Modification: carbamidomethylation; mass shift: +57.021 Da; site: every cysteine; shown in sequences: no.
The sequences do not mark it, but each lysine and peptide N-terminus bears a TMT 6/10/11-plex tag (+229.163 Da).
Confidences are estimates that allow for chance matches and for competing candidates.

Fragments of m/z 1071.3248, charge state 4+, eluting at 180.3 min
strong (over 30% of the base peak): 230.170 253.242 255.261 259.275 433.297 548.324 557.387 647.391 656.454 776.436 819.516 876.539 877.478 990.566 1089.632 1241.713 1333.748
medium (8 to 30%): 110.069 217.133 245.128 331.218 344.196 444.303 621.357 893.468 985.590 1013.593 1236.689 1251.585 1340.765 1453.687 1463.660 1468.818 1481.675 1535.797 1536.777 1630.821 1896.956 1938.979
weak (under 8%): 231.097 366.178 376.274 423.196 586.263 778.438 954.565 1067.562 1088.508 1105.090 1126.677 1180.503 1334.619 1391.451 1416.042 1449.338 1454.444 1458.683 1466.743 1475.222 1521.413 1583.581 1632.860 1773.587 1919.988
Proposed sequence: TLLVYGHLDVQPAHKDDGWDTEPFVLTEVDGK - confident
Theoretical neutral mass: 4281.2566 Da
Share of listed intensity explained: 73%
Bond coverage: 21 of 31
From protein: Cytosolic nonspecific dipeptidase (MGAL_10B086191, A0A8B6FDT4)
Protein positions: 146-177
Protein's organism: Mytilus galloprovincialis
Residues whose order the peaks leave open: P12-E22
Fragment annotation: 876.54 is b6 | 877.48 is y6 | 990.57 is y7 | 656.45 is b4 | 433.30 is y2 | 776.44 is y5 | 548.32 is y3 | 647.39 is y4 | 1241.71 is b9 | 1333.75 is y10 | 230.17 is whole tag | 557.39 is b3 | 819.52 is b5 | 1089.63 is y8 | 1013.59 is b7 | 245.13 is int PF | 1468.82 is b11 | 444.30 is b2 | 217.13 is int PF-CO | 1340.77 is b10 | 331.22 is b1 | 893.47 is int PAHKDD | 344.20 is int PFV | 110.07 is immonium H | 1236.69 is y9 | 621.36 is b9++ | 1126.68 is b8 | 376.27 is y1 | 1919.99 is y30++ | 231.10 is int TE | 423.20 is int GHLD | 778.44 is int PAHKD | 1466.74 is b22-NH3++ | 366.18 is int HLD

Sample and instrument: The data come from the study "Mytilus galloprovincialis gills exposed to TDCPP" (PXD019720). The sample derives from Mytilus galloprovincialis. Conditions of this sample: run type: fraction series; material: gills; mixed conditions: control, solvent control (acetone) and TDCPP 10 µg/L at 7 and 28 days; extract: high pH reversed-phase peptide fraction; fraction: fraction 5. Enzyme used for proteolysis: trypsin. Which instrument? LTQ Orbitrap Elite.